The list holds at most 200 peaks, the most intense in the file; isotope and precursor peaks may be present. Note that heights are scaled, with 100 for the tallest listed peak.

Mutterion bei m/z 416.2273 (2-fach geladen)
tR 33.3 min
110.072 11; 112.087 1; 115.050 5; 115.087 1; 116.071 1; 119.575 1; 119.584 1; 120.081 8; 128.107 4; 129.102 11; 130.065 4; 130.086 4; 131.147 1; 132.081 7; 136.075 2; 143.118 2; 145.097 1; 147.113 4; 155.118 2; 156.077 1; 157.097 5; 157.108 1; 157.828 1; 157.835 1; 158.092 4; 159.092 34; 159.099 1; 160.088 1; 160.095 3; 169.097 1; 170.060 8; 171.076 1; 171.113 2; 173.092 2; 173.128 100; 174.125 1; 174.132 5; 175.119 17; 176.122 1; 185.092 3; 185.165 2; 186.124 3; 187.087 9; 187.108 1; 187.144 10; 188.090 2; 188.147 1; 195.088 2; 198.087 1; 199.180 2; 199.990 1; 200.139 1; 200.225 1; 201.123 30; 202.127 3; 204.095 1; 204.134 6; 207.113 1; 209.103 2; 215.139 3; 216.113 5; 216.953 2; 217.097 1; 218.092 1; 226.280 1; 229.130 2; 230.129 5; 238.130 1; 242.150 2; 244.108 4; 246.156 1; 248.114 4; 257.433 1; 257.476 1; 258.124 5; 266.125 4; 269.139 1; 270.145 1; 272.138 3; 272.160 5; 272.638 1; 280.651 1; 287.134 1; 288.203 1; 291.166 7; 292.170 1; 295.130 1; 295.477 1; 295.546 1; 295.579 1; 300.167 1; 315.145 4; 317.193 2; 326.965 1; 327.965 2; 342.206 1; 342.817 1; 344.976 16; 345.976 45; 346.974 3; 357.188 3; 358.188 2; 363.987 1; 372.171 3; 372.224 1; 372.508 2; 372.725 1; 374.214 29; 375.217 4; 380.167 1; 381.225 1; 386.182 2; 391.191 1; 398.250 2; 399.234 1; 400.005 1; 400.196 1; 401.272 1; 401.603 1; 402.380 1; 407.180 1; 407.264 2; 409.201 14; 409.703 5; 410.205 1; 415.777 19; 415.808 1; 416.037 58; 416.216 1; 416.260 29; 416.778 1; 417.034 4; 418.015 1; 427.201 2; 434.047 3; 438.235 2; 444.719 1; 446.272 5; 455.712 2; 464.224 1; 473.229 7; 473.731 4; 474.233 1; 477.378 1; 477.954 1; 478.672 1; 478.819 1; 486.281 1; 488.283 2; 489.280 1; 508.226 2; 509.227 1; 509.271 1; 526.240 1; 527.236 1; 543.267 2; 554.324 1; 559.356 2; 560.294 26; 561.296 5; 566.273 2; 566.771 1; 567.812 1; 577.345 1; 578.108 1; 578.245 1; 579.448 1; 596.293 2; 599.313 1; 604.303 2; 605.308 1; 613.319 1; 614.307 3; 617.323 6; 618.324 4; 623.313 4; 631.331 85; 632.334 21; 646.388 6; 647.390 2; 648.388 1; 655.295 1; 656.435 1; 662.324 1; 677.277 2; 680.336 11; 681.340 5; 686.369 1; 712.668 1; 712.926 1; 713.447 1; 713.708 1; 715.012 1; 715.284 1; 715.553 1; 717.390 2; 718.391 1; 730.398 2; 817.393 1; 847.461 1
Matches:
1. TVAWGAAR, confident, 99%
Modified residues: none | Monoisotopic mass: 830.4399 Da | Precursor error: +0.2 ppm | Intensity explained: 45% | Source protein: Eukaryotic translation initiation factor 3 subunit L (A0A0F7SF84) | Position in protein: 580-587 | Protein's organism: Phaffia rhodozyma | Measured neutral mass: 830.440 Da | Stretches of unproven order: none
Assigned peaks: a2+ = 173.128, y6+ = 631.331, W immonium = 159.092, b2+ = 201.123, y4+ = 374.214, y5+ = 560.294, y6+ 13C = 632.334, y1+ = 175.119, a2+ 13C = 174.132, b3+ = 272.160, y5+ 13C = 561.296, internal-AW = 258.124, internal-WG-CO = 216.113, internal-AW-CO = 230.129, internal-AWG = 315.145, internal-WG = 244.108, y4+ 13C = 375.217, y1-NH3+ = 158.092, y4-NH3+ = 357.188, y5-NH3++ = 272.138, W immonium 13C = 160.095, b2+ 13C = 202.127, y6-NH3+ = 614.307, y2-NH3+ = 229.130, internal-VA = 171.113, y5-NH3+ = 543.267, internal-VA-CO = 143.118, y7+ = 730.398, y3+ = 317.193, internal-AWGA = 386.182, y4-NH3+ 13C = 358.188, y2+ = 246.156, y1+ 13C = 176.122, y5++ = 280.651, R-NH3 immonium = 112.087, y5-NH3++ 13C = 272.638, y3-NH3+ = 300.167, y1-H2O+ = 157.108

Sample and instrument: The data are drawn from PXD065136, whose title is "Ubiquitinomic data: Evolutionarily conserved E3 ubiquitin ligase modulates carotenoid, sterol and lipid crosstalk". Sample from Phaffia rhodozyma. Conditions of this sample: strain: CBS 6938; genotype: wild type; material: cells; time: 12 h culture; extract: K-ε-GG ubiquitin remnant peptide enrichment. Digest: trypsin. The instrument was Q Exactive HF-X, and the fragmentation method was HCD.